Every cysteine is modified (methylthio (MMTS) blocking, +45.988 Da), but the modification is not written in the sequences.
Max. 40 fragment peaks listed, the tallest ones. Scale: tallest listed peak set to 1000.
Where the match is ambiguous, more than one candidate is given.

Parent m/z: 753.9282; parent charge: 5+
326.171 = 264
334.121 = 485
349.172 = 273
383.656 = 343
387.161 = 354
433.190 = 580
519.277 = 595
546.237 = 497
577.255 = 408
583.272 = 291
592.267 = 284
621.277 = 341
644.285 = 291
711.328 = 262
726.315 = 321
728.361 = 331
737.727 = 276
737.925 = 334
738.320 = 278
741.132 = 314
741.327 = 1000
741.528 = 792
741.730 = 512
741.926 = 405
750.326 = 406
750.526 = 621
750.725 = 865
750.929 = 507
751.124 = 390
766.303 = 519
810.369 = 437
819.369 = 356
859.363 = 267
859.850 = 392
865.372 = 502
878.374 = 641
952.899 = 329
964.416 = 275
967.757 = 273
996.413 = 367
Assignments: 349.17 (y3), 519.28 (y5), 878.37 (y8), 577.26 (y10 2+), 859.85 (y15 2+), 952.90 (y17 2+), 996.41 (y18 2+), 859.36 (y24 3+), 967.76 (y27 3+), 387.16 (b4), 766.30 (b7), 865.37 (b8), 964.42 (y18-CH4SO 2+), 741.13 (precursor-CH4SO 5+), 750.33 (precursor-H2O 5+), 750.53 (precursor-NH3 5+), 326.17 (internal VPE), 741.33 (precursor-CH4SO 5+ M+1), 741.53 (precursor-CH4SO 5+ M+2), 741.73 (precursor-CH4SO 5+ M+3), 750.73 (precursor-NH3 5+ M+1), 750.93 (precursor-NH3 5+ M+2), 751.12 (precursor-NH3 5+ M+3)
Candidates, best first:
- NSGQIEVVPEVSVSSSHSSVSSCLEM(ox)KDEDGLDSK and a calcium ion in place of two protons (+37.947 Da), position not fixed by the fragments: weak
Observed mass: 3764.605 Da

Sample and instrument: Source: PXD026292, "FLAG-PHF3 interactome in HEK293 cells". Taxon: Homo sapiens. Recorded for this sample: strain: HEK293T; material: cells (anti-FLAG immunoprecipitate); time: 48 h after transfection. Cleaved with trypsin. Fragmentation: HCD; instrument: Q Exactive.